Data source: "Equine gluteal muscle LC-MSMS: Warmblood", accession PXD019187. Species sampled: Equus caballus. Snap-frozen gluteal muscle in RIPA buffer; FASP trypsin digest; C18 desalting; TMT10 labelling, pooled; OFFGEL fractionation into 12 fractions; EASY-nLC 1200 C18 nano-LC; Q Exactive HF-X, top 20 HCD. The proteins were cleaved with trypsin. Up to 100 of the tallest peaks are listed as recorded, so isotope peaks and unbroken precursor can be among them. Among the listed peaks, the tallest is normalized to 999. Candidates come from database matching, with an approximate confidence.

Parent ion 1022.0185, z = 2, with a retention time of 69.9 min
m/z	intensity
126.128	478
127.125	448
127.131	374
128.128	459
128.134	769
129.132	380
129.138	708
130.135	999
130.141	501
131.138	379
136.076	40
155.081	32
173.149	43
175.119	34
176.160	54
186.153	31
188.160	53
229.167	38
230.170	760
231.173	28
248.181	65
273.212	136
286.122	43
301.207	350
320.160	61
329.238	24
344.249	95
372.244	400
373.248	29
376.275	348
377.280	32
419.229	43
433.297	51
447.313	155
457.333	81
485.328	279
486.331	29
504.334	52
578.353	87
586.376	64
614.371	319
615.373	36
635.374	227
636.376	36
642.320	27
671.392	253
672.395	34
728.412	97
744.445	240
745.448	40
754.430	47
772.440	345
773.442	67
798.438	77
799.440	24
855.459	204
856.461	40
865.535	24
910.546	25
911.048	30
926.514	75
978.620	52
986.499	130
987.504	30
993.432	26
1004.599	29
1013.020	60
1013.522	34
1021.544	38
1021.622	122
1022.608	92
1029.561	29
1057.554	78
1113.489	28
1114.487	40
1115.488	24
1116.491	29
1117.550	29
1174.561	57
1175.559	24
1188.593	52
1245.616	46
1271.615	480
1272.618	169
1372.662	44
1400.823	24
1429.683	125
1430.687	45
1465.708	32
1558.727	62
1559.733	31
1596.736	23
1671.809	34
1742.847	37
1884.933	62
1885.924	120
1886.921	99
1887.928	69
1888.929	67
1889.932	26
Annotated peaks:
- reporter ion, 126.13
- reporter ion, 127.13
- reporter ion, 127.13
- reporter ion, 128.13
- reporter ion, 128.13
- reporter ion, 129.13
- reporter ion, 129.14
- reporter ion, 130.14
- reporter ion, 130.14
- reporter ion, 131.14
- imm. Y, 136.08
- PG internal, 155.08
- cleaved tag, 230.17
- cleaved tag M+1, 231.17
- a1, 273.21
- PGM internal, 286.12
- b1, 301.21
- a2, 344.25
- b2, 372.24
- b2 M+1, 373.25
- y1, 376.28
- y1 M+1, 377.28
- y2, 447.31
- a3, 457.33
- b3, 485.33
- b3 M+1, 486.33
- y3, 578.35
- a4, 586.38
- b4, 614.37
- b4 M+1, 615.37
- y4, 635.37
- y4 M+1, 636.38
- b5, 671.39
- b5 M+1, 672.40
- a6, 744.45
- a6 M+1, 745.45
- b6-H2O, 754.43
- b6, 772.44
- b6 M+1, 773.44
- y5, 798.44
- y5 M+1, 799.44
- y6, 855.46
- y6 M+1, 856.46
- b8, 926.51
- y7, 986.50
- y7 M+1, 987.50
- prec-H2O 2+, 1013.02
- prec-H2O 2+ M+1, 1013.52
- a9, 1029.56
- b9, 1057.55
- y8, 1117.55
- y9, 1174.56
- y9 M+1, 1175.56
- b10, 1188.59
- b11, 1245.62
- y10, 1271.62
- y10 M+1, 1272.62
- y11, 1372.66
- y12, 1429.68
- y12 M+1, 1430.69
- b13, 1465.71
- y13, 1558.73
- y13 M+1, 1559.73
- b14, 1596.74
- y14, 1671.81
- y15, 1742.85
Proposed peptide: [TMT6plex]-AALEGTPGMMGYGMAK[TMT6plex]
Est. probability: 99%
PTMs: a TMT 6/10/11-plex tag on the N-terminus and a TMT 6/10/11-plex tag on K16
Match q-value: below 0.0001
Source protein: Dihydropteridine reductase (QDPR, A0A9L0RPX9)
Position in protein: 137-152
Observed mass: 2042.022 Da